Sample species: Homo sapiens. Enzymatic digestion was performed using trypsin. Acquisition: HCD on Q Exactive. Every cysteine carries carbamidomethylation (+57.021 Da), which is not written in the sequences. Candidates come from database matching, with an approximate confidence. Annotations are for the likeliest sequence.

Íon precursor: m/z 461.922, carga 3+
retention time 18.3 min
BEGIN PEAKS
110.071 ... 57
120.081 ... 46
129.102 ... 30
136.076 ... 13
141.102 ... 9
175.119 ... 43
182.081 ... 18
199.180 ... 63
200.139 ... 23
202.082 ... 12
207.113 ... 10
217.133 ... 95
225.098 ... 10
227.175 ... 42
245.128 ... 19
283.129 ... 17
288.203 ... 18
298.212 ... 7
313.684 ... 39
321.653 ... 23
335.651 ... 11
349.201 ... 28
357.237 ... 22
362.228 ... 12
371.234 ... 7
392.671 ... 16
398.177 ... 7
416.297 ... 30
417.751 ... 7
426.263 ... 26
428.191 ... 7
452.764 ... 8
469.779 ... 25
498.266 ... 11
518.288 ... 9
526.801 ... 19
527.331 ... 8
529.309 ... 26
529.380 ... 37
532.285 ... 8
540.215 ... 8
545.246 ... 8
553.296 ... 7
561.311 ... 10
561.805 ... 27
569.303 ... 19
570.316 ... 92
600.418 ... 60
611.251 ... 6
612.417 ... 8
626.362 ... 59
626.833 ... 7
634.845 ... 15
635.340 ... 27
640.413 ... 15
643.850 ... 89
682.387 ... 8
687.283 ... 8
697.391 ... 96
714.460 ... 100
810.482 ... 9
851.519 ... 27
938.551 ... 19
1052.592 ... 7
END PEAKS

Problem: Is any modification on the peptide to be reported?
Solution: Nope.

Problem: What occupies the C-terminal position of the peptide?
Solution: Arginine, i.e. R.

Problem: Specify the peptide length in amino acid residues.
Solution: Residue count: 12.

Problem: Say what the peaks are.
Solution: 175.119 y1 +R, 288.203 y2 +L, 416.297 y3 +K, 529.380 y4 +L, 600.418 y5 +A, 714.460 y6 +N, 851.519 y7 +H, 426.263 y7(2+), 938.551 y8 +S, 469.779 y8(2+), 1052.592 y9 +N, 526.801 y9(2+), 570.316 y10(2+) +S, 643.850 y11(2+) +F, 245.128 b2 +PF, 335.651 b6(2+), 392.671 b7(2+) +N, 428.191 b8(2+) +A, 200.139 y3-NH3(2+), 417.751 y7-NH3(2+), 518.288 y9-NH3(2+), 561.311 y10-H2O(2+), 561.805 y10-NH3(2+), 634.845 y11-H2O(2+), 635.340 y11-NH3(2+), 217.133 a2, 202.082 SN internal, 225.098 SH internal, 110.071 imm. H, 120.081 imm. F

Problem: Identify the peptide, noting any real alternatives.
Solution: PFSNSHNALKLR
Certainty: very strong, 99%
Alternative assignments: none in contention

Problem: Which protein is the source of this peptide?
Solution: Creatine kinase B-type (CKB, P12277), residues 2 to 13.